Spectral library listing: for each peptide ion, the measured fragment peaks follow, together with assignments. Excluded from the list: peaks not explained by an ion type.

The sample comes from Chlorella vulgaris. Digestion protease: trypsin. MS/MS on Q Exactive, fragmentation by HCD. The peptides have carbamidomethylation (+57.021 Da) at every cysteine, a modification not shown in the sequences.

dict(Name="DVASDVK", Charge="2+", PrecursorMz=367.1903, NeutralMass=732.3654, msms=[(129.1025, 24, "y1-H2O"), (130.0865, 13, "y1-NH3"), (147.1129, 21, "y1"), (187.1079, 100, "a2"), (215.1026, 11, "b2"), (228.1711, 2, "y2-H2O"), (246.1813, 23, "y2"), (256.0927, 10, "internal ASD-H2O"), (274.1034, 19, "internal ASD"), (345.1770, 8, "a4"), (361.2096, 3, "y3"), (373.1729, 3, "b4"), (448.2414, 8, "y4"), (501.2726, 4, "y5-H2O"), (519.2828, 58, "y5")])
Match confidence: 99%

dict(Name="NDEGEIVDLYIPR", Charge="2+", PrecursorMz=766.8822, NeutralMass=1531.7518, msms=[(102.0552, 22, "imm(E)"), (112.0870, 3, "imm(R-NH3)"), (136.0755, 21, "imm(Y)"), (158.0920, 4, "y1-NH3"), (169.0609, 5, "internal EG-H2O"), (175.1188, 20, "y1"), (187.0712, 15, "internal EG"), (201.1238, 5, "internal DL-CO"), (202.0819, 29, "a2"), (212.0672, 6, "b2-H2O"), (213.0501, 14, "b2-NH3"), (217.0812, 4, "internal DE-CO"), (229.1172, 4, "internal DL"), (230.0767, 79, "b2"), (245.0760, 13, "internal DE"), (255.1446, 24, "y2-NH3"), (272.1712, 77, "y2"), (277.1544, 4, "internal LY"), (284.0869, 3, "internal DEG-H2O"), (298.1035, 12, "internal EGE-H2O"), (300.1560, 6, "internal GEI"), (302.0986, 10, "internal DEG"), (316.1135, 12, "internal EGE"), (328.1875, 10, "internal IVD"), (341.1085, 8, "b3-H2O"), (342.0914, 15, "b3-NH3"), (359.1190, 39, "b3"), (368.2311, 4, "y3-NH3"), (385.2549, 31, "y3"), (392.1810, 6, "internal DLY"), (398.1293, 4, "b4-H2O"), (399.1133, 9, "b4-NH3"), (416.1403, 14, "b4"), (429.1972, 3, "internal EGEI"), (431.1400, 8, "internal DEGE"), (491.2469, 4, "internal VDLY"), (505.2616, 3, "internal DLYI"), (517.1884, 5, "a5"), (527.1724, 8, "b5-H2O"), (528.1576, 9, "b5-NH3"), (545.1811, 20, "b5"), (548.3184, 26, "y4"), (630.2686, 4, "a6"), (641.2430, 4, "b6-NH3"), (658.2602, 5, "b6"), (661.4022, 74, "y5"), (776.4283, 67, "y6"), (875.4967, 100, "y7"), (988.5809, 65, "y8"), (1117.6240, 15, "y9"), (1174.6445, 63, "y10"), (1285.6798, 4, "y11-H2O"), (1286.6777, 5, "y11-H2O iso1"), (1303.6829, 16, "y11")])
Match confidence: 99%